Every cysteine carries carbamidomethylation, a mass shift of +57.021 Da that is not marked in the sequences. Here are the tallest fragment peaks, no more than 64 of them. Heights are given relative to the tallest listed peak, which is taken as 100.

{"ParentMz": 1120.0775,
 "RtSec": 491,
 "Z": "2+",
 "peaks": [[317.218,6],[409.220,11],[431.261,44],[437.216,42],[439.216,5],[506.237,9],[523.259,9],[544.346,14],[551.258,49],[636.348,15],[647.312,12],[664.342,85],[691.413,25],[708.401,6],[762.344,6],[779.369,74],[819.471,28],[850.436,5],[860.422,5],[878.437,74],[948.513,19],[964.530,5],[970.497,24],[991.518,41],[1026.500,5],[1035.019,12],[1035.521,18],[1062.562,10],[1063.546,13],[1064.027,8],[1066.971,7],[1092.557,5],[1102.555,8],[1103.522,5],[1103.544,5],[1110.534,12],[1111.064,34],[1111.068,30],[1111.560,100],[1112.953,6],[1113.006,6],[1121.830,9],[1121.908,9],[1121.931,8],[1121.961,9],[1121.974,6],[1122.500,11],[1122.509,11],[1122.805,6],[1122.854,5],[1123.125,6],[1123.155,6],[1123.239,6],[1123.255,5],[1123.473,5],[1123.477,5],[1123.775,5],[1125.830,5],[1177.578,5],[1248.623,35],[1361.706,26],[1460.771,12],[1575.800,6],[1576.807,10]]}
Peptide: unknown
Measured neutral mass: 2238.140 Da

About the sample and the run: Origin (species): Acetivibrio thermocellus DSM 2360. Activity-based probe pull-down of xylanases from Clostridium thermocellum secretome grown on cellobiose. Secretomes were reacted with biotinylated probes 1-6-Bio or DMSO control, enriched on streptavidin beads and analysed by quantitative proteomics. The sample: strain: DSM 2360; material: secretome; medium: MTC medium with cellobiose. Digestion enzyme: trypsin. Analysis was carried out on timsTOF HT.